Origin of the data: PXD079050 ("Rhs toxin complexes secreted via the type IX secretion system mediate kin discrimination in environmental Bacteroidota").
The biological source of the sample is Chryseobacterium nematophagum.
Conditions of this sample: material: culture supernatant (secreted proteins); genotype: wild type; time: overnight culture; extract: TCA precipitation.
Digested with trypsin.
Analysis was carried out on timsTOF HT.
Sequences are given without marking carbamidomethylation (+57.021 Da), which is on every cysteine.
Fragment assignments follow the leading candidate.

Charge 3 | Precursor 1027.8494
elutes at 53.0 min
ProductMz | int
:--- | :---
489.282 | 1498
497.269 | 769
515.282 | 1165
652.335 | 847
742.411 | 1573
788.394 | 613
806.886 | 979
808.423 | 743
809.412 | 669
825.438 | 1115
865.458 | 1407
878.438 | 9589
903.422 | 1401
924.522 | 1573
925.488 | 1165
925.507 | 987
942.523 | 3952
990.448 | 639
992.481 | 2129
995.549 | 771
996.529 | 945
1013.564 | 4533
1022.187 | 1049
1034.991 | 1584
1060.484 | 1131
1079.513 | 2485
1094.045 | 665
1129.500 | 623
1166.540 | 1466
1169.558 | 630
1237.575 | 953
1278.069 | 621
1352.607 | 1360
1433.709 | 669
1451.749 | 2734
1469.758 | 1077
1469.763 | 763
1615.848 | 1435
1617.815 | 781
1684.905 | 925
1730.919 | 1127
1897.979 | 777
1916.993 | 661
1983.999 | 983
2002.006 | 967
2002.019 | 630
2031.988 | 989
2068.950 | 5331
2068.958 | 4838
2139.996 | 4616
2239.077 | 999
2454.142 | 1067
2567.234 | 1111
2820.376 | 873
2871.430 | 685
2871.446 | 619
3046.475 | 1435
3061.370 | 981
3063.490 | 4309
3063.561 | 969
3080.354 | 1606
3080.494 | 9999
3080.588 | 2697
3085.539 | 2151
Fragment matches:
- 489.282: y4+
- 652.335: y5+
- 878.438: y7+
- 992.481: y8+
- 1079.513: y9+
- 1166.540: y10+
- 1237.575: y11+
- 1352.607: y12+
- 806.886: y14++
- 2068.958: y19+
- 1034.991: y19++
- 2139.996: y20+
- 2239.077: y21+
- 2454.142: y23+
- 2567.234: y24+
- 515.282: b5+
- 742.411: b7+
- 942.523: b9+
- 1013.564: b10+
- 1469.758: b15+
- 2820.376: b27+
- 497.269: b5-H2O+
- 825.438: b8-H2O+
- 924.522: b9-H2O+
- 925.507: b9-NH3+
- 995.549: b10-H2O+
- 996.529: b10-NH3+
- 1451.749: b15-H2O+
- 1897.979: b19-H2O+
Candidates:
  ISNSILNTVAPNSSAFIDASSNPEYNLSR (very strong, 99%)
Modifications: none
Theoretical neutral mass: 3080.5051 Da
Intensity explained: 53%